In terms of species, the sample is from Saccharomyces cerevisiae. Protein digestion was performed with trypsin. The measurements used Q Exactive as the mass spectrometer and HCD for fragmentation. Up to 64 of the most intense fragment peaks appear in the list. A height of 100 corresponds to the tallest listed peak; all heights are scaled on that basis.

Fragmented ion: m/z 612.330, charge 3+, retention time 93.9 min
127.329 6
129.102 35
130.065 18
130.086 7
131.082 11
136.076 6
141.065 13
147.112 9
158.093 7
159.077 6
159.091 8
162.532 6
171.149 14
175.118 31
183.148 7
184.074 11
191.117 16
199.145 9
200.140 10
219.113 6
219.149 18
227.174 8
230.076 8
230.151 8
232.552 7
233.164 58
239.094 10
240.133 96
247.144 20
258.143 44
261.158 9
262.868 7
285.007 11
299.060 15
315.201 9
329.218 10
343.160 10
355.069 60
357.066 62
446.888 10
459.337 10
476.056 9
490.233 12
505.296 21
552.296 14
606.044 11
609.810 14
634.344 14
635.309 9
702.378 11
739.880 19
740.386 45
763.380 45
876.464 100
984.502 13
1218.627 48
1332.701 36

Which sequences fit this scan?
{"GTVVFLDNILEETKEK": "confident"}

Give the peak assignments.
876.46 [y7], 240.13 [b3-H2O], 233.16 [FL-CO internal], 1218.63 [y10], 763.38 [y6], 258.14 [b3], 129.10 [y1-H2O], 505.30 [y4], 247.14 [VF internal], 739.88 [y12²⁺], 219.15 [VF-CO internal], 171.15 [VV-CO internal], 609.81 [y10²⁺], 552.30 [y9²⁺], 634.34 [y5], 141.07 [b2-H2O], 131.08 [a2], 343.16 [LDN internal], 261.16 [FL internal], 147.11 [y1], 199.15 [VV internal], 230.15 [a3], 230.08 [DN internal], 227.17 [IL internal], 130.09 [y1-NH3], 159.08 [b2]